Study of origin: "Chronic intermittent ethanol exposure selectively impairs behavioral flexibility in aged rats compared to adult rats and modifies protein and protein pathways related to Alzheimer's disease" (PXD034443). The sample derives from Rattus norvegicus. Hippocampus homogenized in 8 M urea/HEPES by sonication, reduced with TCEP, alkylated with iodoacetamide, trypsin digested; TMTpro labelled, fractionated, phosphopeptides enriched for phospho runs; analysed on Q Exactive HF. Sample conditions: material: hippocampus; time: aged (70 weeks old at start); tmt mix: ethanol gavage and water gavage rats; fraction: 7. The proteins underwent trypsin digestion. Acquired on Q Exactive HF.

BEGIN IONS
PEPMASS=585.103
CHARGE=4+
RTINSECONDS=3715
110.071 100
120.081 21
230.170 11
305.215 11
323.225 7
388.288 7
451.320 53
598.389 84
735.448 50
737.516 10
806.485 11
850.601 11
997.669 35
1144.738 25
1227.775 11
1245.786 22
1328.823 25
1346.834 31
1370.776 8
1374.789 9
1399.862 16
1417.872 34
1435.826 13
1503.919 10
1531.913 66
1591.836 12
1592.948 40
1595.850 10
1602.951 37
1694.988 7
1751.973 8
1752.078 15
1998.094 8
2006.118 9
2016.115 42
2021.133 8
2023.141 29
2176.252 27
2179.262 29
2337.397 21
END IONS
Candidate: [TMTpro]-K[TMTpro]LFFTTANAHFK[TMTpro]
Conf.: 0.99
Not ruled out: -
Matched intensity: 70%
Bonds covered: 11 of 11
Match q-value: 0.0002
Peaks accounted for:
- 451.320: y1
- 598.389: y2
- 735.448: y3
- 806.485: y4
- 737.516: b1
- 850.601: b2
- 997.669: b3
- 1144.738: b4
- 1245.786: b5
- 1346.834: b6
- 1417.872: b7
- 1531.913: b8
- 1602.951: b9
- 1227.775: b5-H2O
- 1328.823: b6-H2O
- 1399.862: b7-H2O
- 1503.919: a8
- 2337.397: parent
- 110.071: immonium H
- 120.081: immonium F
- 305.215: tag ion